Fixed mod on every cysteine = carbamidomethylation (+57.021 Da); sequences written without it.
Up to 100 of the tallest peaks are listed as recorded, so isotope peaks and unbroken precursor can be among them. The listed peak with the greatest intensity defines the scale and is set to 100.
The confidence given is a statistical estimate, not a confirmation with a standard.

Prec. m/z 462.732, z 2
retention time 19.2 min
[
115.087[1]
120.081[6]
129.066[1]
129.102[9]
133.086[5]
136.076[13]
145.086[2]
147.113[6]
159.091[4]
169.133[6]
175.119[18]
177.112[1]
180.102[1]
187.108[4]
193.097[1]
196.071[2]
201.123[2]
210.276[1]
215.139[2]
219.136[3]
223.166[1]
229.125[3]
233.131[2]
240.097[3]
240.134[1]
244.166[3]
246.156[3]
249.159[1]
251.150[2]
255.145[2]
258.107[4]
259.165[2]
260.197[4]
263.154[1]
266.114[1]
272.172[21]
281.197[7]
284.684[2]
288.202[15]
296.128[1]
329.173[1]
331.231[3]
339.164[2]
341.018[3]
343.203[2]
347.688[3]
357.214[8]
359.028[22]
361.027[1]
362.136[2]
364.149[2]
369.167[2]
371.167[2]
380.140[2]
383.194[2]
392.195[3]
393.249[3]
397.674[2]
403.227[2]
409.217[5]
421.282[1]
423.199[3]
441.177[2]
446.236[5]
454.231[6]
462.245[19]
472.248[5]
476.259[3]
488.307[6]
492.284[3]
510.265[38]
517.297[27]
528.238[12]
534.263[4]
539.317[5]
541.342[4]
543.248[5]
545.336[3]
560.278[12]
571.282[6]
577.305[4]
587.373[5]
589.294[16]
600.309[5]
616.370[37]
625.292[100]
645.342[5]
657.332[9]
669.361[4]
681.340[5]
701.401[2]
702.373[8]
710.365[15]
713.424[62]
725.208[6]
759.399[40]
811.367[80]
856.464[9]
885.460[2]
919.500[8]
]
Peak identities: 175.119 y1; 246.156 y2; 409.217 y3; 510.265 y4; 625.292 y5; 811.367 y6; 229.125 y2-NH3; 392.195 y3-NH3; 397.674 y6-NH3^2; 272.172 a2; 136.076 immonium Y; 159.091 immonium W
Leading candidate: IWDTYAR, probability 0.99
Monoisotopic mass: 923.4501 Da; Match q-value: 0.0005; Observed mass: 923.449 Da

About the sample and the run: The biological material was derived from Chlamydomonas reinhardtii. The enzyme used for digestion was trypsin. Measurements were performed with Q Exactive HF as the instrument.